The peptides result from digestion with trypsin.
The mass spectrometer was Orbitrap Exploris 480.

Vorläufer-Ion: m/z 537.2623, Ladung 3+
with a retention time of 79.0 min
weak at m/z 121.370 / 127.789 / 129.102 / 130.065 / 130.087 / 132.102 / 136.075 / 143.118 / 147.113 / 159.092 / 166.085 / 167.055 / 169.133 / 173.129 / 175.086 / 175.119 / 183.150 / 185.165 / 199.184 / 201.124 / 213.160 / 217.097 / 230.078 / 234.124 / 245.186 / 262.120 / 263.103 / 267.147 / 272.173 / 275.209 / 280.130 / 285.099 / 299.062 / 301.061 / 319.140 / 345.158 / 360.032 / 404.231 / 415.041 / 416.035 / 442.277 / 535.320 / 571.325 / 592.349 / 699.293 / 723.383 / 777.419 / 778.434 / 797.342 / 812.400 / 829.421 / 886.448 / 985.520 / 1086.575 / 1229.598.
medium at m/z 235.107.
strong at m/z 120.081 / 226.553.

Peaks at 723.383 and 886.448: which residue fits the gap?
The observed gap, 163.065, agrees with the residue mass of tyrosine (Y), 163.063.

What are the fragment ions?
147.11 is y1, 275.21 is y2, 535.32 is y4, 592.35 is y5, 723.38 is y6, 886.45 is y7, 985.52 is y8, 1086.58 is y9, 263.10 is b2, 129.10 is y1-H2O, 130.09 is y1-NH3, 235.11 is a2, 120.08 is immonium F, 136.08 is immonium Y

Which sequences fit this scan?
DFNFTVYMGPYKK
How sure: firm, 99%

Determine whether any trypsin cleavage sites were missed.
The enzyme failed to cut after K12, giving a count of 1.

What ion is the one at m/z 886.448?
Peak at m/z 886.448, assigned y7: the last 7 residues (YMGPYKK), charge 1+.

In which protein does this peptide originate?
Membrane protein insertase YidC (yidC, A0ABX5QRQ3), residues 189 to 201.

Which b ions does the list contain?
b2.